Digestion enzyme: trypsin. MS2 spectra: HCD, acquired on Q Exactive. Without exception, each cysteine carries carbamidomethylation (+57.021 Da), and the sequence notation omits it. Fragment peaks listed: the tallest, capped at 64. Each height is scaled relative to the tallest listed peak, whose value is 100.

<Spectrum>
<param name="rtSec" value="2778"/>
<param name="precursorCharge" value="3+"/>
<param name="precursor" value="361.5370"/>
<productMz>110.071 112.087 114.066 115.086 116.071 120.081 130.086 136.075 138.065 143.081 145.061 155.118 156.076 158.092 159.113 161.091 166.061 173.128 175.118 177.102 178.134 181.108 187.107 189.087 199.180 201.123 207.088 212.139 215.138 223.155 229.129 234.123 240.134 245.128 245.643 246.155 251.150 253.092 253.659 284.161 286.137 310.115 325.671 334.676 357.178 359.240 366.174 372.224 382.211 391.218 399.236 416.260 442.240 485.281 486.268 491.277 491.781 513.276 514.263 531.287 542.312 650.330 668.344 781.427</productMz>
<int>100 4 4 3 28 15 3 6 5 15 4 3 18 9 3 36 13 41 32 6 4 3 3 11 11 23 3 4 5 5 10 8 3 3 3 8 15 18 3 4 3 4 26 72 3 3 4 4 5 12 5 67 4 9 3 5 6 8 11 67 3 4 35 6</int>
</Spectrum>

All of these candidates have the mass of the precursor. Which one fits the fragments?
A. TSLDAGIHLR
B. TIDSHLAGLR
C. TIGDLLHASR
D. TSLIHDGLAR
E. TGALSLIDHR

D = TSLIHDGLAR.

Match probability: 0.99
Identified fragments:
110.071: H immonium
112.087: R-NH3 immonium
158.092: y1-NH3
161.091: a2
173.128: internal-SL-CO
175.118: y1
189.087: b2
201.123: internal-SL
223.155: internal-IH-CO
229.129: y2-NH3
246.155: y2
251.150: internal-IH
253.092: internal-HD
284.161: b3-H2O
286.137: internal-DGL
310.115: internal-HDG
325.671: y6-H2O²⁺
334.676: y6²⁺
357.178: internal-DGLA
359.240: y3
366.174: internal-IHD
382.211: y7-H2O²⁺
391.218: y7²⁺
399.236: y4-NH3
416.260: y4
491.277: y9²⁺
513.276: y5-H2O
514.263: y5-NH3
531.287: y5
650.330: y6-H2O
668.344: y6
781.427: y7